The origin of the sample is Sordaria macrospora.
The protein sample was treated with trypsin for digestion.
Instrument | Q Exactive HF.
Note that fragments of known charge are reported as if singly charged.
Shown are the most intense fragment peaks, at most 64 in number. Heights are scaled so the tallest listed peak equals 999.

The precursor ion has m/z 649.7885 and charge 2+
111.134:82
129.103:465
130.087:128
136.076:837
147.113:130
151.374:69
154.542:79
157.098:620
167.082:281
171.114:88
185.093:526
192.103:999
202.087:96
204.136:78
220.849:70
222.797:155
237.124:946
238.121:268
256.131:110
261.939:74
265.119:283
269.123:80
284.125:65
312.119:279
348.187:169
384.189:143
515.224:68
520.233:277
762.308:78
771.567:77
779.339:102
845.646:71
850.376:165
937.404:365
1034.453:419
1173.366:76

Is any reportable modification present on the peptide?
Nope.

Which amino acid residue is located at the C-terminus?
Lysine (K)

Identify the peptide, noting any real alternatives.
  YTPSAQMGDNSK | very strong

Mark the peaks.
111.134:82 unknown
129.103:465 y1-H2O
130.087:128 y1-NH3
136.076:837 Y immonium
147.113:130 y1
151.374:69 unknown
154.542:79 unknown
157.098:620 internal-PS-CO
167.082:281 internal-PS-H2O
171.114:88 unknown
185.093:526 internal-PS
192.103:999 unknown
202.087:96 unknown
204.136:78 unknown
220.849:70 unknown
222.797:155 unknown
237.124:946 a2
238.121:268 internal-PSA-H2O
256.131:110 internal-PSA
261.939:74 unknown
265.119:283 b2
269.123:80 unknown
284.125:65 unknown
312.119:279 unknown
348.187:169 y3
384.189:143 internal-PSAQ
515.224:68 unknown
520.233:277 b5
762.308:78 b7-NH3
771.567:77 unknown
779.339:102 b7
845.646:71 unknown
850.376:165 y8
937.404:365 y9
1034.453:419 y10
1173.366:76 unknown

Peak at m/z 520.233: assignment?
The ion b5 accounts for m/z 520.233: the first 5 residues (YTPSA), charge 1+.